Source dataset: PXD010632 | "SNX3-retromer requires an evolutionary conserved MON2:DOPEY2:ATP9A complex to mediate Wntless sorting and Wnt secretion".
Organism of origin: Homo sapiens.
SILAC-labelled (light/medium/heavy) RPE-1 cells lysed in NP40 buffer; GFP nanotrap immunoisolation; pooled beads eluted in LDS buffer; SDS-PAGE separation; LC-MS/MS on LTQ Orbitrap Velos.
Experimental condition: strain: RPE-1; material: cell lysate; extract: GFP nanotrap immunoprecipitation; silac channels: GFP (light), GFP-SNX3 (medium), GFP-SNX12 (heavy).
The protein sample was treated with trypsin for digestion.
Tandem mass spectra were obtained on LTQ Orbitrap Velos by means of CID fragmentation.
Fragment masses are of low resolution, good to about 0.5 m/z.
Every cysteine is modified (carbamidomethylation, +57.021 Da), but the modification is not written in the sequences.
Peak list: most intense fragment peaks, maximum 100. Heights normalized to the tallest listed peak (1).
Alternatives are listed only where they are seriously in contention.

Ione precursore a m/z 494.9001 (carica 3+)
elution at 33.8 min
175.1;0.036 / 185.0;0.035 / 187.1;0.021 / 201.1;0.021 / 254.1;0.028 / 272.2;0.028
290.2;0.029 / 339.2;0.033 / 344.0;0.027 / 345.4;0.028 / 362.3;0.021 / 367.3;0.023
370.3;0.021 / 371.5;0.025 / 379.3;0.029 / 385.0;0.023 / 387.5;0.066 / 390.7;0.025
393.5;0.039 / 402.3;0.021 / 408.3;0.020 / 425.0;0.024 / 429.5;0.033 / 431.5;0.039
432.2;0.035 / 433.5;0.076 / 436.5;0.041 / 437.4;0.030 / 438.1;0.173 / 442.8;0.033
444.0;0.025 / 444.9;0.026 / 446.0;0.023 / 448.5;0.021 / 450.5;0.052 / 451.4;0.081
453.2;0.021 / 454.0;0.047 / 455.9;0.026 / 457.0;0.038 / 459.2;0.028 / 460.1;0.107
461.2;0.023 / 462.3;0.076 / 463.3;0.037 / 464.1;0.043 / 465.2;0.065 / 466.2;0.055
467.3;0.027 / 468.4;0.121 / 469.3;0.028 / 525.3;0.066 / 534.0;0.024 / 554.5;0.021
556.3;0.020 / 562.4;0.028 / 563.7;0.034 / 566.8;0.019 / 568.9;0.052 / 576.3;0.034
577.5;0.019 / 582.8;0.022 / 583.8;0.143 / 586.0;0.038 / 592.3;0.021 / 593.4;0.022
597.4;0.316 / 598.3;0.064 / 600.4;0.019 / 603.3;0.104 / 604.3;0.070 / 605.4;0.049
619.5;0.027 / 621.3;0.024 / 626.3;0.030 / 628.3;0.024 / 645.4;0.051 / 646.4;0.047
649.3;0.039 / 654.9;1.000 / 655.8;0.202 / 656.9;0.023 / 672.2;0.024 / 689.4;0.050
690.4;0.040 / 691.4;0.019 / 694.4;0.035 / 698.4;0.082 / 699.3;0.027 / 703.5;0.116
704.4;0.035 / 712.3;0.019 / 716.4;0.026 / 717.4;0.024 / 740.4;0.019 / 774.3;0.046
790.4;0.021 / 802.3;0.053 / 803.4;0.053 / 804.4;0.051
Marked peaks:
mz,ion
339.2,y3 +LAK(+8)
712.3,y6 +EED
597.4,y11(2+)
654.9,y12(2+) +D
698.4,y13(2+) +S
175.1,b2 +SS
Proposed peptide: SSDGSLSHEEDLAK(+8) 99%
Modifications: a heavy SILAC label on K14; Elemental formula: C53[13C]6H95N15[15N]2O27; Monoisotopic mass: 1481.6725 Da; Share of listed intensity explained: 27%; Backbone bonds with an ion: 5 of 13; Source protein: Liprin-alpha-1 (PPFIA1, Q13136); Protein positions: 238-251; Taxon: Homo sapiens; Precursor neutral mass: 1481.678 Da; Residues whose order the peaks leave open: G4-H8, E9-D11, L12-K14